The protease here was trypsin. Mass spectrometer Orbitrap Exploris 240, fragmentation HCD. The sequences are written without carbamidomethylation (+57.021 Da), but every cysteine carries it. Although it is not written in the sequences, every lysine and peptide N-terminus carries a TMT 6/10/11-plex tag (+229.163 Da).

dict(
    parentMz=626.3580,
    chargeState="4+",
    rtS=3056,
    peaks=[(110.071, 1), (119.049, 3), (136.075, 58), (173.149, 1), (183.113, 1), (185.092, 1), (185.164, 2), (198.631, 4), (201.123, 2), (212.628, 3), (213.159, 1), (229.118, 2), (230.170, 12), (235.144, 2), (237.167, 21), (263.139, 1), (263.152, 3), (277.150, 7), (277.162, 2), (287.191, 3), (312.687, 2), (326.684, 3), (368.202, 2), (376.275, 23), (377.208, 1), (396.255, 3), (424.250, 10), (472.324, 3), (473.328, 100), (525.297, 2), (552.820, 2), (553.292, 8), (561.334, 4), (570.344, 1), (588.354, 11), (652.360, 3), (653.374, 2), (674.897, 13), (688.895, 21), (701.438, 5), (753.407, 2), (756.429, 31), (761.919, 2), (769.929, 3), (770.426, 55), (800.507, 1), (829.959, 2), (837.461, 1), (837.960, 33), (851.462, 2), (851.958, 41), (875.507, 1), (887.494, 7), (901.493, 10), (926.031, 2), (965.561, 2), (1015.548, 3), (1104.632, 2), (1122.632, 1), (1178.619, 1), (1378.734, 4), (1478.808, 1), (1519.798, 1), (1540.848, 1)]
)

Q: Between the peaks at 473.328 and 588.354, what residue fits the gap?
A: The gap equals 115.026 and corresponds to aspartate (D), which has a residue mass of 115.027.

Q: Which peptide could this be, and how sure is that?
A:
1. GHEVTVLRPSAYYVLDPK (99%)

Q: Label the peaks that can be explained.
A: immonium H at 110.071, immonium Y at 136.075, int. VT-H2O at 183.113, int. PS at 185.092, int. VL-CO at 185.164, int. VT at 201.123, b2++ at 212.628, int. VL at 213.159, int. EV at 229.118, intact tag at 230.170, int. YV-CO at 235.144, y2++ at 237.167, int. YV at 263.139, b3++ at 277.150, b1 at 287.191, b4++ at 326.684, b5-H2O++ at 368.202, y1 at 376.275, b5++ at 377.208, a2 at 396.255, b2 at 424.250, y2 at 473.328, a3 at 525.297, b8-NH3++ at 552.820, b3 at 553.292, b8++ at 561.334, y3-H2O at 570.344, y3 at 588.354, b4 at 652.360, b10++ at 653.374, b11++ at 688.895, y4 at 701.438, b5 at 753.407, b12-NH3++ at 761.919, b12++ at 770.426, y5 at 800.507, b13++ at 851.958, y13++ at 875.507, b14++ at 901.493, y14++ at 926.031, b7 at 965.561, b16++ at 1015.548, b8-NH3 at 1104.632

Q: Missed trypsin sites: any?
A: It has none.